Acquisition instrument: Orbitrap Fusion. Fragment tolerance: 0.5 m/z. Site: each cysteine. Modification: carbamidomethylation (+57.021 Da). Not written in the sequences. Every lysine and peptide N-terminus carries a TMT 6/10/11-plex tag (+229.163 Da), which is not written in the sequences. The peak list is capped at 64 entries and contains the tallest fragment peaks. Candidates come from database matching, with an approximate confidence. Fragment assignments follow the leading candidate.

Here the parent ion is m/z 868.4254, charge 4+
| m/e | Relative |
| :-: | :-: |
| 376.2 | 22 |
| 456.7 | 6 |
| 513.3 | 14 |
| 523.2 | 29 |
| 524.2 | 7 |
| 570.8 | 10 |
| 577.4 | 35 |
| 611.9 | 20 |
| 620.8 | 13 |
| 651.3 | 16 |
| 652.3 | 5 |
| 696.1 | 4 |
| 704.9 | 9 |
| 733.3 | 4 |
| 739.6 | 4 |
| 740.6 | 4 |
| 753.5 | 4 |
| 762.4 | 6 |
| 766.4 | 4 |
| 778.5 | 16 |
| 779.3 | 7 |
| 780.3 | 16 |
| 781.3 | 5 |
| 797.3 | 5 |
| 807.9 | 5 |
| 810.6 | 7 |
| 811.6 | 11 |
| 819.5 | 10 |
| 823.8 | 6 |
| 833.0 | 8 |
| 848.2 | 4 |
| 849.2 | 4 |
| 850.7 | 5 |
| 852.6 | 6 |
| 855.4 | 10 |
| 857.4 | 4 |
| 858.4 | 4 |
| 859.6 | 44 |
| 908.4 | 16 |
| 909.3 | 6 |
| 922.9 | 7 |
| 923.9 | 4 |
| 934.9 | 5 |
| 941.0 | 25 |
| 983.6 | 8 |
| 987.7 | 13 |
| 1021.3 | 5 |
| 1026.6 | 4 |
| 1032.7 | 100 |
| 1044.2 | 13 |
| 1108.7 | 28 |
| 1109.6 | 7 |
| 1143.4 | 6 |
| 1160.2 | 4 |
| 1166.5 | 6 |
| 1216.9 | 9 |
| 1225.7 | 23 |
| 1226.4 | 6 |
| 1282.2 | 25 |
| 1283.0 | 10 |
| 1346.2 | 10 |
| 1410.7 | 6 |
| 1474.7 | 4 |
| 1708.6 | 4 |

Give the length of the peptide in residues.
A total of 24 residues.

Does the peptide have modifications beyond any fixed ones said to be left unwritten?
Affirmative: phosphorylation on S3, oxidation on M4 and oxidation on M18.

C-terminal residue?
Lysine [K].

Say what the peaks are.
376.2 [y1], 456.7 [b5²⁺], 513.3 [b6²⁺], 523.2 [y2], 524.2 [y2 iso1], 577.4 [b7²⁺], 611.9 [b8-H2O²⁺], 620.8 [b8²⁺ or b9-H3PO4²⁺], 651.3 [y3], 652.3 [b3], 704.9 [b10²⁺], 762.4 [y4-H2O], 778.5 [b11²⁺], 780.3 [y4], 858.4 [b12²⁺], 908.4 [y5], 909.3 [y5 iso1], 922.9 [b13²⁺], 987.7 [b14²⁺], 1044.2 [b15²⁺], 1108.7 [b16²⁺], 1216.9 [b18-H2O²⁺ or b18-NH3²⁺], 1225.7 [b18²⁺], 1282.2 [b19²⁺], 1346.2 [b20²⁺], 1474.7 [b22²⁺]

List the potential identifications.
RVS(+79.97)M(+15.99)ILQSPAFCEELESM(+15.99)IQEQFK (fairly confident); else RVSM(+15.99)ILQS(+79.97)PAFCEELESM(+15.99)IQEQFK (doubtful)

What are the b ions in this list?
b3, b5, b6, b7, b10, b11, b12, b13, b14, b15, b16, b18, b19, b20 and b22.